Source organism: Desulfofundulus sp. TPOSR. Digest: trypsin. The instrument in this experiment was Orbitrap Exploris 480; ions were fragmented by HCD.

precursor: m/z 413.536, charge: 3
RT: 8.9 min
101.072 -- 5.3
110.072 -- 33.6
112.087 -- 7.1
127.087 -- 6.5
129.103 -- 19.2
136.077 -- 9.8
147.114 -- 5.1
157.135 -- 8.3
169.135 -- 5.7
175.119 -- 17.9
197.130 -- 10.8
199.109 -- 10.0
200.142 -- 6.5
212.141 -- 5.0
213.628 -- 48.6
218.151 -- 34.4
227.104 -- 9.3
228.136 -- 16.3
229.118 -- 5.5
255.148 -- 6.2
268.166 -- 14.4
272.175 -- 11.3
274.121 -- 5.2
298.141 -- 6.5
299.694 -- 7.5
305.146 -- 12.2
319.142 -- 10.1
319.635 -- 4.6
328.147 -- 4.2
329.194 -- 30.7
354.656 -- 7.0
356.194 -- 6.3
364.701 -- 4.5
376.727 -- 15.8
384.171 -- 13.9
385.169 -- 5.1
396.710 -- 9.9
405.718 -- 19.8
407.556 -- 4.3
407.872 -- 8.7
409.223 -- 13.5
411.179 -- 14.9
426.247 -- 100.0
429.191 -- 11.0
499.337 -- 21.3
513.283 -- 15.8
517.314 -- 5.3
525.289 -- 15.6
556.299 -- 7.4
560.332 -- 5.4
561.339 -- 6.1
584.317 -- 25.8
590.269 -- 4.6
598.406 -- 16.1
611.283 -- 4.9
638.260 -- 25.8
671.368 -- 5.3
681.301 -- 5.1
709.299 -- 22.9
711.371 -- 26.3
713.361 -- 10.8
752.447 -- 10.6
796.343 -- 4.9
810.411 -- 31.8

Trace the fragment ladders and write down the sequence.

Neutral mass 1237.586 Da (precursor m/z 413.536, 3+).

y ions read from the C-terminal end; the starting point is water plus a proton (19.018):
y1 175.119: +156.101 = R
y2 272.175: +97.056 = P
y3 329.194: +57.019 = G
y4 426.247: +97.053 = P
y5 513.283: +87.036 = S
y6 584.317: +71.034 = A
y7 713.361: +129.044 = E
y8 810.411: +97.050 = P
Final y -> MH+: 428.18 = a gap, left open

That gives (428.18 Da)PEASPGPR; these steps do not settle the rest.

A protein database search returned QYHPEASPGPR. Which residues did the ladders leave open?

428.18 Da is QYH, whose residues add up to 428.181.
Total: 1237.584 Da calculated, 1237.586 Da from the precursor.

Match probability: 99%
Marked peaks: {"175.12": "y1+", "272.18": "y2+", "329.19": "y3+", "426.25": "y4+", "213.63": "y4++", "513.28": "y5+", "584.32": "y6+", "713.36": "y7+", "810.41": "y8+", "429.19": "b3+", "328.15": "b5++", "255.15": "y2-NH3+", "409.22": "y4-NH3+", "396.71": "y8-H2O++", "274.12": "b2-H2O+", "411.18": "b3-H2O+", "638.26": "b5-NH3+", "319.14": "b5-H2O++", "319.64": "b5-NH3++", "709.30": "b6-NH3+", "101.07": "a1+", "199.11": "int PE-CO", "227.10": "int PE", "298.14": "int PEA", "110.07": "immonium H", "112.09": "immonium R-NH3", "136.08": "immonium Y"}